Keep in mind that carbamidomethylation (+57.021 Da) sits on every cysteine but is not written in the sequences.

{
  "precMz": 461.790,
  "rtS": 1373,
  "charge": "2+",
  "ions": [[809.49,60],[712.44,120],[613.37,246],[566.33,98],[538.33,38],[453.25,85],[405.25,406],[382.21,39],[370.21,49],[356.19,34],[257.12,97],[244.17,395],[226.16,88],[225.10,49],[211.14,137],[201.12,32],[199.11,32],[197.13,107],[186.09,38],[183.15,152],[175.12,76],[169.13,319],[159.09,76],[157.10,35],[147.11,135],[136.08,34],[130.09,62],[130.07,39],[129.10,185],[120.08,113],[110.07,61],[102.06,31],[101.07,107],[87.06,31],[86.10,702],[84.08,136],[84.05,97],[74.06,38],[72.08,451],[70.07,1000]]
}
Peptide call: LPVGQALPK
Reliability: 0.99
Modified residues: none
Molecular formula: C43H75N11O11
Explained intensity: 90%
Bonds covered: 6 of 8
Protein: Agrin (Agrn, A2ASQ1)
Protein positions: 1904-1912
Taxon: Mus musculus
Precursor neutral mass: 921.565 Da
Order taken from the database: G4-A6
Peak assignments: 147.11 y1, 244.17 y2, 613.37 y6, 712.44 y7, 809.49 y8, 405.25 y8++, 211.14 b2, 566.33 b6, 129.10 y1-H2O, 130.09 y1-NH3, 226.16 y2-H2O, 183.15 a2, 538.33 a6, 157.10 int(VG), 169.13 int(PV-CO), 186.09 int(GQ), 197.13 int(PV), 257.12 int(GQA), 356.19 int(VGQA), 370.21 int(GQAL), 382.21 int(PVGQ), 453.25 int(PVGQA), 70.07 immonium P, 72.08 immonium V, 84.05 immonium Q-NH3, 84.08 immonium K-NH3, 86.10 immonium L/I, 101.07 immonium Q

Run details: Sampled organism(s): Mus musculus. Conditions of this sample: strain: GAN-KP gastric cancer cells; material: extracellular vesicles from conditioned medium. Enzyme used for proteolysis: trypsin. Tandem mass spectra were obtained on Q Exactive.